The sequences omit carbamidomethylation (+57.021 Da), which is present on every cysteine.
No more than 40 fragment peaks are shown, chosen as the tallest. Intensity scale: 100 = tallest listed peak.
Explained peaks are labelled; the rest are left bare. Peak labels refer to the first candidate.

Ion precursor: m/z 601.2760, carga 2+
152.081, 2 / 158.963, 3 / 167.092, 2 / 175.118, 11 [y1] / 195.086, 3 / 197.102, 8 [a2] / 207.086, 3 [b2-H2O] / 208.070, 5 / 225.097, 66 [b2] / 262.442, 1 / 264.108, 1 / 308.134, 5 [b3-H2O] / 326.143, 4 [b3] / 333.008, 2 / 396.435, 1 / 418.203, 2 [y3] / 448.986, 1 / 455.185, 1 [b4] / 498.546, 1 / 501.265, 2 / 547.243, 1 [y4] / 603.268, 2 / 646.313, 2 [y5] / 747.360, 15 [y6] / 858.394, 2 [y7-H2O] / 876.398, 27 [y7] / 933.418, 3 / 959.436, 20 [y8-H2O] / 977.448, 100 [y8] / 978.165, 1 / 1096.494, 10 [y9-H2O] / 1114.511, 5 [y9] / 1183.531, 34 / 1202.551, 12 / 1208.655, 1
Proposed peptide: SHTETVEQDR
Match confidence: 99%
Elemental formula: C47H76N16O21 | Calculated monoisotopic mass: 1200.5371 Da | Precursor error: +0.3 ppm | Matched intensity: 79% | Protein: Cornulin (CRNN, Q9UBG3) | Measured neutral mass: 1200.537 Da

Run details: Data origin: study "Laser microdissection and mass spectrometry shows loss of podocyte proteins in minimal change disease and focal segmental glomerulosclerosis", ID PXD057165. The biological source of the sample is Homo sapiens. Conditions of this sample: material: kidney glomeruli (laser-microdissected, FFPE biopsy); clinical group: membranous nephropathy. Digestion of the proteins employed trypsin. Measurements were performed with Q Exactive as the instrument.